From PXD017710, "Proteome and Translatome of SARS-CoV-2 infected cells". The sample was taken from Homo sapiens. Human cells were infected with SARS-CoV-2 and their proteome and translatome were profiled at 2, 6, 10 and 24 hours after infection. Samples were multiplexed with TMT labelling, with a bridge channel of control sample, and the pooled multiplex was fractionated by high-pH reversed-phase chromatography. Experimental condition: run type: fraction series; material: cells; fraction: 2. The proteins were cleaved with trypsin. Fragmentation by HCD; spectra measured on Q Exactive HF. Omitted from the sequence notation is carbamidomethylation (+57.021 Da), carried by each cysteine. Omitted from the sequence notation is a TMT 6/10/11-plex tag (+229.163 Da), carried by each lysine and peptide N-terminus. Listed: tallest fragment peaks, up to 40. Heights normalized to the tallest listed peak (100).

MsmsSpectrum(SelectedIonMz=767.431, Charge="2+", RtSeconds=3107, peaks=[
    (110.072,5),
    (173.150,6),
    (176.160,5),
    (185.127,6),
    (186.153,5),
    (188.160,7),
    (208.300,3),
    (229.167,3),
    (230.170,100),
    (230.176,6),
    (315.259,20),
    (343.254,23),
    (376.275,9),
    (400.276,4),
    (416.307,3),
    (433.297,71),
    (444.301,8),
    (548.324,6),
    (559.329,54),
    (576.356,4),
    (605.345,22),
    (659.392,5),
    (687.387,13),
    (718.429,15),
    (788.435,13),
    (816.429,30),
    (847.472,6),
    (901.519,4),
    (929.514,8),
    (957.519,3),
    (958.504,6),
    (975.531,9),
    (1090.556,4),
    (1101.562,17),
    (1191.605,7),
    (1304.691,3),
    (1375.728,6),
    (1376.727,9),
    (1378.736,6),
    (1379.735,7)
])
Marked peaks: 230.170: whole tag | 315.259: a1 | 343.254: b1 | 376.275: y1 | 416.307: a2 | 433.297: y2 | 444.301: b2 | 548.324: y3 | 559.329: b3 | 605.345: y4 | 659.392: a4 | 687.387: b4 | 718.429: y5 | 788.435: a5 | 816.429: b5 | 847.472: y6 | 901.519: a6 | 929.514: b6 | 957.519: y7-18 | 958.504: y7-17 | 975.531: y7 | 1090.556: y8 | 1101.562: b8 | 1191.605: y9
Assignment: LTDQEIGDGK - 0.99
Formula: C60[13C]8H114N14[15N]2O23 | Calculated monoisotopic mass: 1532.8452 Da | Taxon: Homo sapiens | Observed mass: 1532.847 Da | Order not fixed by the main ion series: none